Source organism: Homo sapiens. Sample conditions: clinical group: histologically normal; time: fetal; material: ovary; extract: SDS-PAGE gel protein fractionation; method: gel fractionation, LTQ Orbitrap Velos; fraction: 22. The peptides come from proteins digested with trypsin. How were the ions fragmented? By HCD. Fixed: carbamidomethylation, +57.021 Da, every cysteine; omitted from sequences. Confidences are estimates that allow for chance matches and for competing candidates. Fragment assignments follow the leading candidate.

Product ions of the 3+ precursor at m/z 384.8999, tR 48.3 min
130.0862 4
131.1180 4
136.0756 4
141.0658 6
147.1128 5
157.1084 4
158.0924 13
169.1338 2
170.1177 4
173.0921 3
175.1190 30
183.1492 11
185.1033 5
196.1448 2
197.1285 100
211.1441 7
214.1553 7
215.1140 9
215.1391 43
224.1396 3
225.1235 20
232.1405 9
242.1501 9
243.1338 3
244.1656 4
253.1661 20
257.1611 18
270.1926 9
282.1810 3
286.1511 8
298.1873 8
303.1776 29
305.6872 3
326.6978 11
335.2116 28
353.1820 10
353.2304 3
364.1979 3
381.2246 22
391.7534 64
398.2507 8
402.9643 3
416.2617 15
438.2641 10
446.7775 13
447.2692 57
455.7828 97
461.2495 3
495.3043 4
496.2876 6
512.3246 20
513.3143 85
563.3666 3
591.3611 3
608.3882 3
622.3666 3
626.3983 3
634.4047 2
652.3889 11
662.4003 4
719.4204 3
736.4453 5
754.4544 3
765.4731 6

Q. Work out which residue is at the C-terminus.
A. Residue: arginine (R).

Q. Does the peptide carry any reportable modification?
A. Nope.

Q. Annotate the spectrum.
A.
* 175.1190 = y1+
* 232.1405 = y2+
* 303.1776 = y3+
* 416.2617 = y4+
* 513.3143 = y5+
* 257.1611 = y5++
* 335.2116 = y6++
* 391.7534 = y7++
* 455.7828 = y8++
* 512.3246 = y9++
* 243.1338 = b2+
* 157.1084 = y1-H2O+
* 158.0924 = y1-NH3+
* 215.1140 = y2-NH3+
* 286.1511 = y3-NH3+
* 398.2507 = y4-H2O+
* 496.2876 = y5-NH3+
* 652.3889 = y6-NH3+
* 326.6978 = y6-NH3++
* 765.4731 = y7-NH3+
* 447.2692 = y8-NH3++
* 225.1235 = b2-H2O+
* 353.1820 = b3-H2O+
* 622.3666 = b5-H2O+
* 719.4204 = b6-H2O+
* 215.1391 = a2+
* 183.1492 = PL-CO internal
* 211.1441 = PL internal
* 214.1553 = LQ-CO internal
* 242.1501 = LQ internal
* 270.1926 = LR internal
* 282.1810 = PLA internal
* 495.3043 = QLRP internal

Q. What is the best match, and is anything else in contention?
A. ELQLRPLAGR
Estimated probability: 99%

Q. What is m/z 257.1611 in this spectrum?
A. The identity of the m/z 257.1611 peak is y5++: the last 5 residues (PLAGR), charge 2+.

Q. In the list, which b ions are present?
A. b2.

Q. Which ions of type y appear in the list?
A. y1, y2, y3, y4, y5, y6, y7, y8 and y9.